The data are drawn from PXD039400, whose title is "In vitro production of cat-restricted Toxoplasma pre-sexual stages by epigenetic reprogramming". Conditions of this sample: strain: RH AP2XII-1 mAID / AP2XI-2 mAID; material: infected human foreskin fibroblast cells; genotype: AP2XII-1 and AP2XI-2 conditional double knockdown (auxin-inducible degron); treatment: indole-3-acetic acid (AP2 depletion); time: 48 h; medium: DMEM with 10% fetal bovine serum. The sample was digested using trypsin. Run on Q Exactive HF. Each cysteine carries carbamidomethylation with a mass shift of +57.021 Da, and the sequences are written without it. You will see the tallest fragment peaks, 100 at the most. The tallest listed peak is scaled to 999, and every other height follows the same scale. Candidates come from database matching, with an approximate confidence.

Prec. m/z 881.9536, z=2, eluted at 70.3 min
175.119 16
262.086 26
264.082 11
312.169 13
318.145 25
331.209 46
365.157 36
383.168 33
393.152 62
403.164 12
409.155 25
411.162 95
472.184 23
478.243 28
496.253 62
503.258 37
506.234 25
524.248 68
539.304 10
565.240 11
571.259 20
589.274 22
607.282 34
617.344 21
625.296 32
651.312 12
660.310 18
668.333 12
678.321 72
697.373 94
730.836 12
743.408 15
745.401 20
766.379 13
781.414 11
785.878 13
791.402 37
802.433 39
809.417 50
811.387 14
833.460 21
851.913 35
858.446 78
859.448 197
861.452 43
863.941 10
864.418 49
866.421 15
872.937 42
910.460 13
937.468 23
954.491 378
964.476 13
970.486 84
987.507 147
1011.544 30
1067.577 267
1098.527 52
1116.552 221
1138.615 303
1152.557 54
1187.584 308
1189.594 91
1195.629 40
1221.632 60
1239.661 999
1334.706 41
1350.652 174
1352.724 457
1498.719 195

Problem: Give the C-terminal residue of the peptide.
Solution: Arginine [R].

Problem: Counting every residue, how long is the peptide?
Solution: It contains 16 residues.

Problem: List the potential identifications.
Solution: EGSHITAIAWGTQVHR
Chance of being right: 99%
Other candidates: none in contention

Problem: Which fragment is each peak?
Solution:
175.119 → y1
383.168 → a4
393.152 → b4-18
411.162 → b4
496.253 → a5
506.234 → b5-18
524.248 → b5
539.304 → y4
607.282 → b6-18
625.296 → b6
678.321 → b7-18
697.373 → y6
745.401 → y13^2+
791.402 → b8-18
809.417 → b8
866.421 → y7-17
937.468 → y8-17
954.491 → y8
1067.577 → y9
1138.615 → y10
1239.661 → y11

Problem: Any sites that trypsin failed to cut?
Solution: None present.